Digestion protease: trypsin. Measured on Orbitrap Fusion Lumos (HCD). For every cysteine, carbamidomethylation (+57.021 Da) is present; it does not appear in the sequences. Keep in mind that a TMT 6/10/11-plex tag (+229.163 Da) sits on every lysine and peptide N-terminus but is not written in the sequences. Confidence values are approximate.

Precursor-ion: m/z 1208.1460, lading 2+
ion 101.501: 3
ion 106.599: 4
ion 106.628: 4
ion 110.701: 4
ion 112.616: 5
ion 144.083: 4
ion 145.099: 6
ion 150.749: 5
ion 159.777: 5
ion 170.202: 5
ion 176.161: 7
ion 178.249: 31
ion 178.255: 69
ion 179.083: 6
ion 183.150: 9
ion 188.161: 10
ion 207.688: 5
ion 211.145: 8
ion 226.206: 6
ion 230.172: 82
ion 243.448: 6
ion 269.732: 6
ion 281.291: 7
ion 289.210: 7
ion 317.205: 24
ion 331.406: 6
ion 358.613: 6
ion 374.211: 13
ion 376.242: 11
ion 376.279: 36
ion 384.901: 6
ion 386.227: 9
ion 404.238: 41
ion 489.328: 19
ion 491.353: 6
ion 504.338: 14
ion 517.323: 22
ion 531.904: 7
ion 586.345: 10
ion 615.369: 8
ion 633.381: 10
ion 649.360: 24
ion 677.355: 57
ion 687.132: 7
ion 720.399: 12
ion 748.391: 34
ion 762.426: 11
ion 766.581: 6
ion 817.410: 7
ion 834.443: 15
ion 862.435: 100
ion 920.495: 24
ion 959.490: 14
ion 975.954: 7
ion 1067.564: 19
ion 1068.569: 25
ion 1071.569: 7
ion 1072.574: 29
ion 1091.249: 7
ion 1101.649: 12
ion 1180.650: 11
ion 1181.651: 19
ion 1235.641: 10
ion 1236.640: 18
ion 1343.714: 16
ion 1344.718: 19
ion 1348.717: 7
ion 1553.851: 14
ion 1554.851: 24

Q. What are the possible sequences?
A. SSLCANPIYLFGTEEQK, probability 0.99

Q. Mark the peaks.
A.
- 376.28: y1 +K
- 504.34: y2 +Q
- 633.38: y3 +E
- 762.43: y4 +E
- 920.50: y6 +GT
- 1067.56: y7 +F
- 1180.65: y8 +L
- 1343.71: y9 +Y
- 1553.85: y11 +PI
- 317.21: b1 +S
- 404.24: b2 +S
- 517.32: b3 +L
- 677.36: b4 +C
- 748.39: b5 +A
- 862.44: b6 +N
- 959.49: b7 +P
- 1072.57: b8 +I
- 1235.64: b9 +Y
- 1348.72: b10 +L
- 615.37: y3-H2O
- 386.23: b2-H2O
- 289.21: a1
- 376.24: a2
- 489.33: a3
- 649.36: a4
- 720.40: a5
- 834.44: a6
- 183.15: internal PI-CO
- 211.15: internal PI
- 374.21: internal PIY
- 230.17: whole tag
- 1068.57: y7 isotope
- 1344.72: y9 isotope
- 1554.85: y11 isotope

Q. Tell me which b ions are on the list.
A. b1, b2, b3, b4, b5, b6, b7, b8, b9 and b10.

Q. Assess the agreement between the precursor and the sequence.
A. By calculation the m/z is 1208.1351, which means an error of +9.0 ppm.

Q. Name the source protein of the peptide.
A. Acyl-CoA dehydrogenase domain protein (Dhaf_2863, B8FXG7), residues 91 to 107.

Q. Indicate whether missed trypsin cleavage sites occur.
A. Missed sites: 0.